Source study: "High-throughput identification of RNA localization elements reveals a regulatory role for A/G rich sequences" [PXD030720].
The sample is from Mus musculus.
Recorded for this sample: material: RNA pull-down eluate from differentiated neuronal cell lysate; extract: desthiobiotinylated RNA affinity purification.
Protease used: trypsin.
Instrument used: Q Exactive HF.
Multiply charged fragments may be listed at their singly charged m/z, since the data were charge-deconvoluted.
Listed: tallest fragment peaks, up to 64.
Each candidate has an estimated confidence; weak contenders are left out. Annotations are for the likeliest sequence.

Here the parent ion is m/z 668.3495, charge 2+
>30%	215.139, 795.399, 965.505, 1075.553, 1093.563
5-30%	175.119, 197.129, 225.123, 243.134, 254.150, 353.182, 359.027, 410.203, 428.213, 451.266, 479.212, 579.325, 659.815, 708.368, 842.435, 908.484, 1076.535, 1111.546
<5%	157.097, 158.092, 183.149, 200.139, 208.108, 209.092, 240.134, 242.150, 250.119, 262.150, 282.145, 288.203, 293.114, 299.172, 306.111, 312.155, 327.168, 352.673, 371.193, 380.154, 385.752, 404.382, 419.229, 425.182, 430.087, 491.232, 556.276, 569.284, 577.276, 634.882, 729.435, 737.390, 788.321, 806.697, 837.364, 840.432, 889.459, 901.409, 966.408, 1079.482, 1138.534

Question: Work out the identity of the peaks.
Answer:
mz,ion
175.119,y_1
288.203,y_2
451.266,y_3
579.325,y_4
708.368,y_5
795.399,y_6
908.484,y_7
965.505,y_8
1093.563,y_9
243.134,b_2
371.193,b_3
428.213,b_4
158.092,y_1-NH3
1075.553,y_9-H2O
1076.535,y_9-NH3
225.123,b_2-H2O
353.182,b_3-H2O
410.203,b_4-H2O
215.139,a_2
242.150,internal IQ
299.172,internal IQG

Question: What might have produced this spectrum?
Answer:
  EIQGISEQYLR: 0.99

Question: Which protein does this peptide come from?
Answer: 5'-3' exoribonuclease 1 (Xrn1, P97789), residues 773 to 783.

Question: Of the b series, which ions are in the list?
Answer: b2, b3 and b4.